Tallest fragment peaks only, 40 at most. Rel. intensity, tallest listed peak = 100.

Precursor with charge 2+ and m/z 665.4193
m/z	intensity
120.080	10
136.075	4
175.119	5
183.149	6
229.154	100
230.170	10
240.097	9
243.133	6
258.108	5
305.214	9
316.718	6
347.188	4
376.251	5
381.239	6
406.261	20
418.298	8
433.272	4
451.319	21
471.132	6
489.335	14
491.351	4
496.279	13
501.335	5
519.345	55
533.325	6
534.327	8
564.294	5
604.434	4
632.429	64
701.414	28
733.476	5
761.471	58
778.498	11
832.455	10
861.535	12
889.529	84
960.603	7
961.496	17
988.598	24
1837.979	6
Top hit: [+304.2071]-TILEQVLPI
How sure: 99%
Modified residues: a TMTpro tag on the N-terminus
Elemental formula: C56[13C]7H109N11[15N]2O17
Error: +0.0 ppm
Cleavages seen: 7 of 8
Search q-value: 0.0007
Species: Mus musculus
Residues the ladder does not order: P8-I9
Interpreted peaks: y2 (229.15) | int. EQ-H2O (240.10) | int. LE (243.13) | int. EQ (258.11) | cleaved tag (305.21) | b1 (406.26) | a2 (491.35) | b2-H2O (501.34) | b2 (519.35) | a3 (604.43) | b3 (632.43) | a4 (733.48) | b4 (761.47) | a5 (861.54) | b5 (889.53) | a6 (960.60) | b6 (988.60)

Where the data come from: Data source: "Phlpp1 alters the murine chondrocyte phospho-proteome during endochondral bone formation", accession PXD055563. organism=Mus musculus. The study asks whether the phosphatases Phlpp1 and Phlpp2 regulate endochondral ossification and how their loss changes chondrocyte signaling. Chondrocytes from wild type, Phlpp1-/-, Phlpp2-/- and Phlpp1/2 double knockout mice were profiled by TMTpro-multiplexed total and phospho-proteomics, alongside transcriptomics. The proteins underwent trypsin digestion. The data come from Orbitrap Fusion Lumos.